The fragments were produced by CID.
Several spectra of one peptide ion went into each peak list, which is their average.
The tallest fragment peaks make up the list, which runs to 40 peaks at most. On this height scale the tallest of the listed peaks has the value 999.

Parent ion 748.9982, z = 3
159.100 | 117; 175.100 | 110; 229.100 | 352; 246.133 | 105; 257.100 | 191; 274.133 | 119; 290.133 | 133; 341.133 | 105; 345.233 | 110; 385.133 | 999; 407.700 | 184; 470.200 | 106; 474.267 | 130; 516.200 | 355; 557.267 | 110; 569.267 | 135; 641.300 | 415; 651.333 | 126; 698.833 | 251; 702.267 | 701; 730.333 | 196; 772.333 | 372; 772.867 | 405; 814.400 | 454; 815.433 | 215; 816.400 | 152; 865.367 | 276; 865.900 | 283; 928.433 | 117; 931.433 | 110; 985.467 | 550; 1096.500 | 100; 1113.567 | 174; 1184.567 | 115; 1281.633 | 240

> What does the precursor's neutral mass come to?
Using (m/z − 1.00728) × 3, the mass is 2243.973 Da.

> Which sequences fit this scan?
C(+39.99)IQMWFDPAQGNPNEEVAR
How sure: 99%

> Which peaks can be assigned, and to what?
- 229.100: a2
- 257.100: b2
- 345.233: y3
- 407.700: y7^2
- 474.267: y4
- 516.200: b4
- 557.267: y10^2
- 641.300: y12^2
- 698.833: y13^2
- 702.267: b5
- 772.333: y14^2
- 814.400: y7
- 865.367: y15^2
- 928.433: y8
- 985.467: y9
- 1096.500: y10-NH3
- 1113.567: y10
- 1184.567: y11
- 1281.633: y12

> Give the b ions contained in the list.
b2, b4 and b5.

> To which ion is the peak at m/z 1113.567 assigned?
The peak at m/z 1113.567 comes from y10, that is, the last 10 residues (QGNPNEEVAR), charge 1+.

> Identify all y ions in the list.
y3, y4, y7, y8, y9, y10, y11, y12, y13, y14 and y15.